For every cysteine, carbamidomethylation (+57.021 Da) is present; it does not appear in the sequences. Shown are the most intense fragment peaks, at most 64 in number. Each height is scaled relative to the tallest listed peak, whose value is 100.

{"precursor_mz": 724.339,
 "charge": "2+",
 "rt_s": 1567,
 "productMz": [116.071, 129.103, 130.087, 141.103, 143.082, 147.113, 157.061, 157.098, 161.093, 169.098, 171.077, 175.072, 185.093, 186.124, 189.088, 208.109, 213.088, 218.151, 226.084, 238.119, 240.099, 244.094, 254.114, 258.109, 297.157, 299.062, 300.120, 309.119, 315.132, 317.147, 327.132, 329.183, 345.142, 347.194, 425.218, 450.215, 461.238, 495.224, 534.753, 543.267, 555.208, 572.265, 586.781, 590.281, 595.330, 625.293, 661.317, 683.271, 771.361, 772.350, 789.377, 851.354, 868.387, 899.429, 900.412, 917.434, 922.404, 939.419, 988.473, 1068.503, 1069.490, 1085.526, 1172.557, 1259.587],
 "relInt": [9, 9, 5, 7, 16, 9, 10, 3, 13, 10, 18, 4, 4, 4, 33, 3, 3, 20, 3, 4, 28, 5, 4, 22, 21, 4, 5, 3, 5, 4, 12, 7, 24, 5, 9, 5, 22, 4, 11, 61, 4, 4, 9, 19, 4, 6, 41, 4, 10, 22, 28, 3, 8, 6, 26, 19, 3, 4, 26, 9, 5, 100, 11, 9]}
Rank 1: STSSPAQQAENEAK
Probability: 99%
Modifications: none
Chemical formula: C57H94N18O26
Explained intensity: 83%
Protein: NSFL1 cofactor p47 (NSFL1C, Q9UNZ2)
Observed mass: 1446.663 Da
Order not fixed by the main ion series: S1-T2
Peaks accounted for: 1085.526: y10+ | 543.267: y10++ | 661.317: y6+ | 189.088: b2+ | 789.377: y7+ | 988.473: y9+ | 900.412: y8-NH3+ | 345.142: b4-H2O+ | 772.350: y7-NH3+ | 258.109: b3-H2O+ | 461.238: y4+ | 297.157: internal-PAQ | 218.151: y2+ | 590.281: y5+ | 917.434: y8+ | 171.077: b2-H2O+ | 161.093: a2+ | 534.753: y10-NH3++ | 1172.557: y11+ | 157.061: internal-SS-H2O | 771.361: y7-H2O+ | 169.098: internal-PA | 1259.587: y12+ | 586.781: y11++ | 129.103: y1-H2O+ | 1068.503: y10-NH3+ | 425.218: internal-PAQQ | 147.113: y1+ | 141.103: internal-PA-CO | 329.183: y3-H2O+ | 625.293: internal-PAQQAE | 899.429: y8-H2O+ | 315.132: internal-AEN | 450.215: y8-H2O++ | 130.087: y1-NH3+ | 244.094: internal-EN | 347.194: y3+ | 572.265: y5-H2O+ | 185.093: internal-SP | 175.072: internal-SS | 157.098: internal-SP-CO | 226.084: internal-EN-H2O

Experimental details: This sample is of Homo sapiens origin. Method used for fragmentation: HCD.